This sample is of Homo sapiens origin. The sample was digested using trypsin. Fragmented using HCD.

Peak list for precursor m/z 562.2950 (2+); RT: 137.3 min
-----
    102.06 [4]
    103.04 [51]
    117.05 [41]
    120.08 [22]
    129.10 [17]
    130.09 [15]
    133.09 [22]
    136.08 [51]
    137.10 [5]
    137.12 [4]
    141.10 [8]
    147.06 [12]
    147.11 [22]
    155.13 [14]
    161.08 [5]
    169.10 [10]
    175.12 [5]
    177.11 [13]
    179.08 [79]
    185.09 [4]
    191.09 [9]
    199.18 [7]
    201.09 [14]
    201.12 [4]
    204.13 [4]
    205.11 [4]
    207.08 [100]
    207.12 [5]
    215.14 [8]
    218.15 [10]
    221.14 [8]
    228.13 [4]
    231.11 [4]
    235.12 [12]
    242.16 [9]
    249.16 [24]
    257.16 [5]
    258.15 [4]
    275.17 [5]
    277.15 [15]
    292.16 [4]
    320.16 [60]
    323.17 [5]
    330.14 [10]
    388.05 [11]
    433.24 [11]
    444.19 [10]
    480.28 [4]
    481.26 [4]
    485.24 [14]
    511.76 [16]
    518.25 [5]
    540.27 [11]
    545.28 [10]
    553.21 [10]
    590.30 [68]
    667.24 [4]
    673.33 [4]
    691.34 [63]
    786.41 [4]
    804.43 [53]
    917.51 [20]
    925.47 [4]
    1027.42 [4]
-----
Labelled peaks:
- y1+, 147.11
- y2+, 275.17
- y5+, 590.30
- y6+, 691.34
- y7+, 804.43
- y8+, 917.51
- b1+, 207.08
- b2+, 320.16
- b3+, 433.24
- y1-H2O+, 129.10
- y1-NH3+, 130.09
- y2-H2O+, 257.16
- y2-NH3+, 258.15
- y6-H2O+, 673.33
- y7-H2O+, 786.41
- a1+, 179.08
- a2+, 292.16
- internal-PS, 185.09
- internal-LT, 215.14
- internal-PSMQ, 444.19
- imm(Y), 136.08
Match: (carb)-YLLTPSMQK [very strong]
PTMs: carbamylation on the N-terminus
Elemental formula: C50H82N12O15S
Mass error: +1.0 ppm
Protein match: Proteasome assembly chaperone 2 (PSMG2, Q969U7)
Protein positions: 141-149
Order taken from the database: P5-M7